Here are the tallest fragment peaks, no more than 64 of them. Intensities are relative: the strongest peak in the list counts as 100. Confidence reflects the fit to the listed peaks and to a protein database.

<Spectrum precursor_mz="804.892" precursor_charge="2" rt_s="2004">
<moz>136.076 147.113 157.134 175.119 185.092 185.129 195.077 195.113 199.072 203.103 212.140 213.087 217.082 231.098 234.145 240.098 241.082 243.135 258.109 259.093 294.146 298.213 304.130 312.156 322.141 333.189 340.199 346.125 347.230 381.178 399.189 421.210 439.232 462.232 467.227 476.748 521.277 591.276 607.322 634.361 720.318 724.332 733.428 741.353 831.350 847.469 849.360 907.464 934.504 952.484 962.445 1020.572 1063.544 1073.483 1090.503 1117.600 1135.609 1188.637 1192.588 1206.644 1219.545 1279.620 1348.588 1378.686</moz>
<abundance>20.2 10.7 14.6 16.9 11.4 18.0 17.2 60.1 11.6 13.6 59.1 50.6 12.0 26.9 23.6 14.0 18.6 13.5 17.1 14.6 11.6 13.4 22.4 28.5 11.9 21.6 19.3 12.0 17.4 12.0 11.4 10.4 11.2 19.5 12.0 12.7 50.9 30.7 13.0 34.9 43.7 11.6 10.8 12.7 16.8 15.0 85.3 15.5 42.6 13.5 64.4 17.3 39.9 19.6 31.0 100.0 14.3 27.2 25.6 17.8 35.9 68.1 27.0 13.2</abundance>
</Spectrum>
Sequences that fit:
1) ETVSEESNVLC(pam)LSK	0.90
Modified residues: propionamide on C11 | Chemical formula: C66H113N17O27S | Explained intensity: 31% | Bonds covered: 12 of 13 | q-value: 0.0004 | Protein match: Elongation factor 2 (EEF2, P13639) | Taxon: Homo sapiens | Precursor neutral mass: 1607.769 Da
Peak annotations:
mz,ion
147.113,y1
203.103,a2
213.087,b2-H2O
231.098,b2
234.145,y2
312.156,b3-H2O
346.125,int(SEE)
347.230,y3
399.189,b4-H2O
521.277,y4
634.361,y5
733.428,y6
847.469,y7
934.504,y8
1063.544,y9
1192.588,y10
1279.620,y11
1378.686,y12

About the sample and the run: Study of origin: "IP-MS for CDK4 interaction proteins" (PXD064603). The sample analysed here came from Homo sapiens. Experimental condition: strain: HEK-293T; material: cells; genotype: Flag empty vector; treatment: anti-Flag immunoprecipitation; time: 48 h after transfection; extract: Flag M2-agarose pull-down, SDS-PAGE. The protease here was trypsin. Fragmentation was carried out by HCD, with Orbitrap Fusion Lumos as the instrument.